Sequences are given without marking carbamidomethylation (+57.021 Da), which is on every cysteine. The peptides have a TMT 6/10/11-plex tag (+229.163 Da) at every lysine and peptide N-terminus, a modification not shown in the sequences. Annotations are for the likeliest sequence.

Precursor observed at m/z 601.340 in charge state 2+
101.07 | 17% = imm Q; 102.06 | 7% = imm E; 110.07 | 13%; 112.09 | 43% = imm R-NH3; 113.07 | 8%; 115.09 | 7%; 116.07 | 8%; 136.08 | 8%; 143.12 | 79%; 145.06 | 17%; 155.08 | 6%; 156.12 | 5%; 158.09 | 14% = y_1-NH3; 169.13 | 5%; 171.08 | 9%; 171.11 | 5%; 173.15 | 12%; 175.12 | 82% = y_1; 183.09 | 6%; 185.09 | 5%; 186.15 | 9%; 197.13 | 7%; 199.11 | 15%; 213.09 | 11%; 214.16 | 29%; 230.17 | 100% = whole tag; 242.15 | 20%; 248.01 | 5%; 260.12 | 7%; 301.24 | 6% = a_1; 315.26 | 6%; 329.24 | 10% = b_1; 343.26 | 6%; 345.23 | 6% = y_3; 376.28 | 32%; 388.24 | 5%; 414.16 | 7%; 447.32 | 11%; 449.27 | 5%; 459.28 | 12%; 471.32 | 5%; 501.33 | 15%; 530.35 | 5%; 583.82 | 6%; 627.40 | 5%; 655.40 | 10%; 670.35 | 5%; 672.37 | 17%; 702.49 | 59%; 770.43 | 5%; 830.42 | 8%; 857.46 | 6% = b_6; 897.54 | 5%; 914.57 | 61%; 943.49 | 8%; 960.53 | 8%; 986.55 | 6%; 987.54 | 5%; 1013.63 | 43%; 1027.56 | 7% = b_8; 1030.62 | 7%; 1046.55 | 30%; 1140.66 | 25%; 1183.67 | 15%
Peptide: VVGQDEAVR
Estimated confidence: highly likely
Other candidates: none
PTMs: only the fixed ones
Cleavages seen: 3 of 8
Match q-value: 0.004
Species: Cupriavidus necator

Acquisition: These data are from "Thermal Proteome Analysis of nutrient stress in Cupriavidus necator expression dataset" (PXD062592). The analysed material came from Cupriavidus necator H16. Recorded for this sample: strain: H16; material: cells. Proteolytic enzyme: trypsin. MS instrument: Q Exactive. Fragment peaks have been charge-reduced to 1+ wherever their charge could be determined.